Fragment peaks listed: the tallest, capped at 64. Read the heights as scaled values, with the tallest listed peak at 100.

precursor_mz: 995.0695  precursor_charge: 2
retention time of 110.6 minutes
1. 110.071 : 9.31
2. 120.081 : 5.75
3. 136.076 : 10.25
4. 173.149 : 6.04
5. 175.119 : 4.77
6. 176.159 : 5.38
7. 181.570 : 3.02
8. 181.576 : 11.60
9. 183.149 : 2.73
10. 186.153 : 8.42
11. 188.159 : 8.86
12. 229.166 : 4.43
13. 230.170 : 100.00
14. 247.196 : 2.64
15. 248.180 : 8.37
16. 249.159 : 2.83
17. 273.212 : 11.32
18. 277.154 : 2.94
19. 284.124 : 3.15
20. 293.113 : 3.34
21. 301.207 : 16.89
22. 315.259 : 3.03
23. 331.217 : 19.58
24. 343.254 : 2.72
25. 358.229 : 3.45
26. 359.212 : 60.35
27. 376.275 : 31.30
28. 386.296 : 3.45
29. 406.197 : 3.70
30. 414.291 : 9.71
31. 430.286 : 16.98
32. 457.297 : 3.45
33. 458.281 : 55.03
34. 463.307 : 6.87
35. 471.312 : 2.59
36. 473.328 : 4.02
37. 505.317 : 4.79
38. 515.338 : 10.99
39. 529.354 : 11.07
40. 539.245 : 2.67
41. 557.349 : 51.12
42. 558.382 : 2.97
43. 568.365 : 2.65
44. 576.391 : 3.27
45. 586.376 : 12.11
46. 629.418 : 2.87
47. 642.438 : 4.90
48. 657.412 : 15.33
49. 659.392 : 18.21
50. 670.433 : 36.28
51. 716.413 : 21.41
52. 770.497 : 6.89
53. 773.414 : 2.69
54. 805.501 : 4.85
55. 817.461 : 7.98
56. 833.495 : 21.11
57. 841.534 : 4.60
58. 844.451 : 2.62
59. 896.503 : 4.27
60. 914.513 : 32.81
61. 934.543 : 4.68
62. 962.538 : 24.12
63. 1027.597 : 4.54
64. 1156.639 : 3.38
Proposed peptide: [TMT6plex]-EVVLYEIPTGPGEK[TMT6plex]
Reliability: 99%
Other contenders: -
Mass error: +0.4 ppm
Explained intensity: 72%
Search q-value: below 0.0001
Measured neutral mass: 1988.124 Da
Fragment matches: 136.076 immonium Y; 230.170 tag ion; 249.159 LY-CO internal; 277.154 LY internal; 284.124 PGE internal; 293.113 YE internal; 331.217 a1; 359.212 b1; 376.275 y1; 406.197 LYE internal; 430.286 a2; 458.281 b2; 505.317 y2; 529.354 a3; 539.245 PTGPGE internal; 557.349 b3; 642.438 a4; 659.392 y4; 670.433 b4; 716.413 y5; 805.501 a5; 817.461 y6; 833.495 b5; 896.503 y7-H2O; 914.513 y7; 934.543 a6; 962.538 b6; 1027.597 y8; 1156.639 y9

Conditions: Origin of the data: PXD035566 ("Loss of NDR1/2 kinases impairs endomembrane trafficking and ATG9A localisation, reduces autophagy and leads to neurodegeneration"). The sample material stems from Mus musculus. The study asks how loss of the kinases NDR1 and NDR2 in neurons affects brain proteostasis, endocytosis and autophagy. Hippocampi from five neuron-specific Ndr1/2 double knockout mice and five control littermates at postnatal day 20 were TMT 10-plex labelled and analysed for total proteome and phosphoproteome. Only two runs are deposited: one high-pH fraction of the total proteome acquired with two fragmentation methods. Sample conditions: strain: C57BL/6J background; material: hippocampus; time: postnatal day 20; extract: total proteome (phospho-enrichment flow-through), high-pH reversed-phase fraction; tmt mix: 5 control and 5 Ndr1/2 double knockout hippocampi; fraction: high-pH fraction 4. The peptides come from proteins digested with trypsin. The measurements used Orbitrap Eclipse as the mass spectrometer and HCD for fragmentation.